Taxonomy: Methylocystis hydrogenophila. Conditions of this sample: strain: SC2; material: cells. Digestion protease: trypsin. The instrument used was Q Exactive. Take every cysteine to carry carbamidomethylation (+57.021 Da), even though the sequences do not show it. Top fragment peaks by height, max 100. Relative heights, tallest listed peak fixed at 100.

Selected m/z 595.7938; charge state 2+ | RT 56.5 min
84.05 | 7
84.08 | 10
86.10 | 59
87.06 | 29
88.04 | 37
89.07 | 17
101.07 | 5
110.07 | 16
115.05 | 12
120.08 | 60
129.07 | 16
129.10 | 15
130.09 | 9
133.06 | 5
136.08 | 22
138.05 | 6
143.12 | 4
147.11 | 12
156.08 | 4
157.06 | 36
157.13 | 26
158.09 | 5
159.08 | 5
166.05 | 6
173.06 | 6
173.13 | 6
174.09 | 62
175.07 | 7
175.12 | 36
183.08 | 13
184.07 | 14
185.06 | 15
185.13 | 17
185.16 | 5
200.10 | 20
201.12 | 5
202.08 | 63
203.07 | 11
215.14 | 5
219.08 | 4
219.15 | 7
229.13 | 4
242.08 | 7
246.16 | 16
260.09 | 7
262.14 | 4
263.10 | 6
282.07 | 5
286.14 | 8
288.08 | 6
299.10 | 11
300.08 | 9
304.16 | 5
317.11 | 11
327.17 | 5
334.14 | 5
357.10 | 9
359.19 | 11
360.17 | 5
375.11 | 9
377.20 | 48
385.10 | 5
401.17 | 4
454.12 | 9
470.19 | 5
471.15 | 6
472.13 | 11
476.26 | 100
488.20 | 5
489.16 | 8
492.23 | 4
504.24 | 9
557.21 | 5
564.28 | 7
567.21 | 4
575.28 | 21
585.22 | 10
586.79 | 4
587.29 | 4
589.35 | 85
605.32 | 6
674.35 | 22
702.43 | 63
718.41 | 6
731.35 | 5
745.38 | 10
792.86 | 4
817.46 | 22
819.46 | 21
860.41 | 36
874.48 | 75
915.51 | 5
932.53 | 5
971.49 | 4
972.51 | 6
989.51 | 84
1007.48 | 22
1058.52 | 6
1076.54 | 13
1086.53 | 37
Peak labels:
ion	m/z
y1 +R	175.12
y2 +A	246.16
y3 +M	377.20
y4 +V	476.26
y5 +I	589.35
y6 +L	702.43
y7 +D	817.46
y8 +G	874.48
y9 +D	989.51
y10 +S	1076.54
b2 +NS	202.08
b3 +D	317.11
b5 +GD	489.16
y1-NH3	158.09
y2-NH3	229.13
y3-NH3	360.17
y10-H2O	1058.52
b2-H2O	184.07
b2-NH3	185.06
b3-H2O	299.10
b3-NH3	300.08
b4-NH3	357.10
b5-H2O	471.15
b5-NH3	472.13
b6-NH3	585.22
a1	87.06
a2	174.09
p-H2O++	586.79
internal DG	173.06
internal SD-CO	175.07
internal SD	203.07
internal SDG-H2O	242.08
internal SDG	260.09
internal GDL	286.14
internal DGD	288.08
internal SDGD	375.11
internal DGDL	401.17
L/I immonium	86.10
D immonium	88.04
p-H2O++ 13C	587.29
Peptide call: NSDGDLIVMAR
ID confidence: 99%
PTMs: none
Chemical formula: C48H83N15O18S
Calculated mass: 1189.5761 Da
Mass error: -2.6 ppm
Share of listed intensity explained: 59%
Backbone bonds with an ion: 10 of 10
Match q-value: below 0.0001
Neutral mass: 1189.573 Da
Stretches of unproven order: none